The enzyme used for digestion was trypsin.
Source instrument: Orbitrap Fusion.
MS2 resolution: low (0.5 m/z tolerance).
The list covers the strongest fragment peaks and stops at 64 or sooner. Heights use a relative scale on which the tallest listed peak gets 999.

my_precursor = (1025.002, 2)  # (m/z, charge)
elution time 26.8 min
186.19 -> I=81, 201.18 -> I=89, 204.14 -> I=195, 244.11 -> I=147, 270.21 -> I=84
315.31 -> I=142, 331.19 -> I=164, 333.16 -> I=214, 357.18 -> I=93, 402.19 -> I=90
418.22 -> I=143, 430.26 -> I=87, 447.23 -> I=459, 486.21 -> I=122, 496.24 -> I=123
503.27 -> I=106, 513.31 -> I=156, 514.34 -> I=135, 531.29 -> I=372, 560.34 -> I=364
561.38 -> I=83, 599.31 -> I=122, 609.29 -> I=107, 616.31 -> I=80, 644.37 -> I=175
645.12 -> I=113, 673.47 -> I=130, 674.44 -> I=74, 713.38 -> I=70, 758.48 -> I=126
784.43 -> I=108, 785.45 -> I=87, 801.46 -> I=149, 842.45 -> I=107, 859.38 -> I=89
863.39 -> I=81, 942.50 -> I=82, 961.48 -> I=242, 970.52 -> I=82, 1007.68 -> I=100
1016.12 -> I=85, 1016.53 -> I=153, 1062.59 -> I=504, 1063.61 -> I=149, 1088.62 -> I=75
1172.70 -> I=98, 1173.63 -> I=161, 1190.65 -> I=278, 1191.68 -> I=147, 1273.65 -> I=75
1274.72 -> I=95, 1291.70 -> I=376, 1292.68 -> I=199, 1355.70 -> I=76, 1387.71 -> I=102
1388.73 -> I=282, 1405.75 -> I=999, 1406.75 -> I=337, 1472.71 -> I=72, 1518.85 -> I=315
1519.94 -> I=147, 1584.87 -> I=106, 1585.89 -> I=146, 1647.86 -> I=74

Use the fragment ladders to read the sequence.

With a charge of 2+, the precursor at m/z 1025.002 amounts to 2047.989 Da as a neutral molecule.

y ions, from the C-terminus, starting at water plus a proton (19.018):
y2 204.14: +185.12 = a gap (could be A + N, or G + K/Q, in either order)
y3 333.16: +129.02 = E
y4 447.23: +114.07 = N
y5 560.34: +113.11 = L/I
y6 673.47: +113.13 = L/I
y7 801.46: +127.99 = K/Q
y8 961.48: +160.02 = C(+57.02)
y9 1062.59: +101.11 = T
y10 1190.65: +128.06 = K/Q
y11 1291.70: +101.05 = T
y12 1405.75: +114.05 = N
y13 1518.85: +113.10 = L/I
y14 1647.86: +129.01 = E
MH+ exceeds the last y ion by 401.14, corresponding to a gap (residues unknown)

b series, reading in from the N-terminus, initial value a proton (1.007):
b2 201.18: +200.17 = a gap (could be A + E, or L/I + S, or T + V, in either order)
b4 402.19: +201.01 = a gap (could be N + S, in either order)
b5 531.29: +129.10 = E
b6 644.37: +113.08 = L/I
b7 758.48: +114.11 = N
b8 859.38: +100.90 = T
b10 1088.62: +229.24 = a gap (could be D + N, or K/Q + T, in either order)

Together the steps give <gap 200.17><gap 201.01>ELNT(K/Q)TC(+57.02)(K/Q)LLNE<gap 185.12>, with each open stretch written as its mass. L stands for leucine or isoleucine, which have the same mass.

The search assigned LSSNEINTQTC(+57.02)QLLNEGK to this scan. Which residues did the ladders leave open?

200.17 Da is LS, whose residues add up to 200.116.
201.01 Da is SN, whose residues add up to 201.075.
185.12 Da is GK, whose residues add up to 185.116.
The whole peptide comes to 2047.984 Da, against 2047.989 measured.

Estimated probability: 0.99
Ion assignments: {"y12": 1405.75, "y9": 1062.59, "y4": 447.23, "y11": 1291.70, "b5": 531.29, "y5": 560.34, "y12+i": 1406.75, "y13": 1518.85, "y12-NH3": 1388.73, "y10": 1190.65, "y8": 961.48, "y3": 333.16, "y11+i": 1292.68, "y2": 204.14, "b6": 644.37, "y10-NH3": 1173.63, "b5-H2O": 513.31, "y7": 801.46, "y9+i": 1063.61, "y10+i": 1191.68, "y13+i": 1519.94, "b14-NH3": 1585.89, "y6": 673.47, "b7": 758.48, "y7-NH3": 784.43, "b8-NH3": 842.45, "b14-H2O": 1584.87, "a5": 503.27, "y12-H2O": 1387.71, "y10-H2O": 1172.70, "y11-NH3": 1274.72, "b4": 402.19, "b8": 859.38, "b2": 201.18, "y4-NH3": 430.26, "prec-H2O^2": 1016.12, "b3-H2O": 270.21, "y5+i": 561.38, "b9-NH3": 970.52, "y2-H2O": 186.19, "a6": 616.31, "y11-H2O": 1273.65, "b10": 1088.62, "y14": 1647.86, "y6+i": 674.44, "b13-NH3": 1472.71}